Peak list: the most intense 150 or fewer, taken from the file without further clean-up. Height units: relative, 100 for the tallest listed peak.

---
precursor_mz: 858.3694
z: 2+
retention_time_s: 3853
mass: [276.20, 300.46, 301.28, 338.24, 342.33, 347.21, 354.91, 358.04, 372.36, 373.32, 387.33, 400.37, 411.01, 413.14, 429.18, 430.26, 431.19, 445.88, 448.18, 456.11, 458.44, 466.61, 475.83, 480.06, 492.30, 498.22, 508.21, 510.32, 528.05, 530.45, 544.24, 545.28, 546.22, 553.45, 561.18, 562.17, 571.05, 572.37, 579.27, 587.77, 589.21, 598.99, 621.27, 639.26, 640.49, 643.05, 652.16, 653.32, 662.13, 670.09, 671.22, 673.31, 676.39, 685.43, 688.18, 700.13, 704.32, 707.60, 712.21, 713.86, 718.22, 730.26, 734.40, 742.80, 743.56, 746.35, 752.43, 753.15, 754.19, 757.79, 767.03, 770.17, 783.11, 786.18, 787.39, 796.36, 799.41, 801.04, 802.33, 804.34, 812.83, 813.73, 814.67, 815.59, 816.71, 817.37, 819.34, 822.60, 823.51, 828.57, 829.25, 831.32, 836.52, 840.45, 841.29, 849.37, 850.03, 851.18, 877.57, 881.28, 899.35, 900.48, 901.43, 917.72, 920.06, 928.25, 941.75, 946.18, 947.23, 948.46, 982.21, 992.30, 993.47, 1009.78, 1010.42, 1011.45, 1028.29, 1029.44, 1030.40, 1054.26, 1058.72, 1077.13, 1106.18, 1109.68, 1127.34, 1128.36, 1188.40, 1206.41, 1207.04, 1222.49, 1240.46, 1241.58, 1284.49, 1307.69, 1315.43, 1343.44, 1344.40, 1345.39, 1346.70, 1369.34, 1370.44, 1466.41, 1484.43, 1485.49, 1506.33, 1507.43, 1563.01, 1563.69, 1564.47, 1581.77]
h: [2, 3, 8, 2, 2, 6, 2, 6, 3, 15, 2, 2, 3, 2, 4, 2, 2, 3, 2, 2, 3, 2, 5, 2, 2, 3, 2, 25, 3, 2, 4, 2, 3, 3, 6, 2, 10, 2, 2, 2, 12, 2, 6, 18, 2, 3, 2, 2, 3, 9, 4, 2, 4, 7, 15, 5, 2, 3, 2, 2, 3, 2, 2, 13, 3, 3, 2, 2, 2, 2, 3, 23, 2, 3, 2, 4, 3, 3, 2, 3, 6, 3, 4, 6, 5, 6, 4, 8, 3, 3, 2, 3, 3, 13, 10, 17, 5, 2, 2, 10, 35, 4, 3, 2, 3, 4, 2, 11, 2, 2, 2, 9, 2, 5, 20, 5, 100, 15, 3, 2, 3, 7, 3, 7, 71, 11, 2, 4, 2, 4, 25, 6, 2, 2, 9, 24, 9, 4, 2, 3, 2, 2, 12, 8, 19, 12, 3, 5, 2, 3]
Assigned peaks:
| m/z | ion |
|---|---|
| 373.32 | y3 +YGK[Label:13C(6)] |
| 510.32 | y4 +H |
| 639.26 | y5 +E |
| 770.17 | y6 +M |
| 899.35 | y7 +E |
| 1028.29 | y8 +E |
| 1127.34 | y9 +V |
| 1240.46 | y10 +L |
| 1484.43 | y12 +DE |
| 742.80 | y12++ |
| 589.21 | b5 |
| 688.18 | b6 +V |
| 817.37 | b7 +E |
| 946.18 | b8 +E |
| 1206.41 | b10 +ME |
| 1343.44 | b11 +H |
| 1506.33 | b12 +Y |
| 881.28 | y7-H2O |
| 1010.42 | y8-H2O |
| 1222.49 | y10-H2O |
| 571.05 | b5-H2O |
| 670.09 | b6-H2O |
| 928.25 | b8-H2O |
| 561.18 | a5 |
| 1315.43 | a11 |
| 849.37 | parent-H2O++ |
| 671.22 | b6-H2O 13C |
| 900.48 | y7 13C |
| 947.23 | b8 13C |
| 1011.45 | y8-H2O 13C |
| 1029.44 | y8 13C |
| 1128.36 | y9 13C |
| 1241.58 | y10 13C |
| 1344.40 | b11 13C |
| 1485.49 | y12 13C |
| 1507.43 | b12 13C |
Likeliest peptide: AC[Carbamidomethyl]DELVEEMEHYGK[Label:13C(6)]
Confidence in the match: firm
Other candidates: -
Calculated mass: 1714.7274 Da | Mass error: -1.8 ppm | Share of listed intensity explained: 62% | Cleavages seen: 10 of 13 | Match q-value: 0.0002 | Organism: Mus musculus | Measured neutral mass: 1714.724 Da | Residues whose order the peaks leave open: A1-C2, D3-E4, G13-K14

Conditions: This sample is of Mus musculus origin. Recorded for this sample: strain: TtT/GF; material: cultured cells; silac mix: vehicle (light) and TGFβ (heavy); fraction: fraction 3. The protease used was trypsin. What were the spectra measured on? LTQ Orbitrap. The fragment scans are low resolution (about ±0.5 m/z).